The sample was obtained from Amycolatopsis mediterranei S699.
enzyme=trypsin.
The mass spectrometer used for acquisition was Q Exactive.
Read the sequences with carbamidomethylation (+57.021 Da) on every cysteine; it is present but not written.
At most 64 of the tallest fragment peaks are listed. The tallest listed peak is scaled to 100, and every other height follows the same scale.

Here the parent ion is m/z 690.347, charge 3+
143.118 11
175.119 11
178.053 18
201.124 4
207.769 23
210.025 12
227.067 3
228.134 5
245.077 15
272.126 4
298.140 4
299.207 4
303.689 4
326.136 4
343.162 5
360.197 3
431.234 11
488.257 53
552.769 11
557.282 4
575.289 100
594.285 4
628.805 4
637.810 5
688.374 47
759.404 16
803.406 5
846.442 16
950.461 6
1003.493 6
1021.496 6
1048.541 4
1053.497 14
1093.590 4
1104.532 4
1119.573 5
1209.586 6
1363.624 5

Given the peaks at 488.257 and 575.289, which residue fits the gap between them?
The distance between the peaks is 87.032, which fits the residue mass of serine (S), 87.032.

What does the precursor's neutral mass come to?
2068.019 Da; that is (m/z − 1.00728) times 3.

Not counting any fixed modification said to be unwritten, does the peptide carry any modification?
No modifications to list.

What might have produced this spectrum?
EDVQLEHVATTSALSGANAR, probability 99%

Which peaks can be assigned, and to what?
y1 175.12; y3 360.20; y4 431.23; y5 488.26; y6 575.29; y7 688.37; y8 759.40; y9 846.44; y11 1048.54; y12 1119.57; b2 245.08; b8 950.46; b9 1021.50; y6-18 557.28; b2-18 227.07; b3-18 326.14; b10-18 1104.53; b10-18^2+ 552.77; internal LS 201.12; internal VQ 228.13; internal DVQ 343.16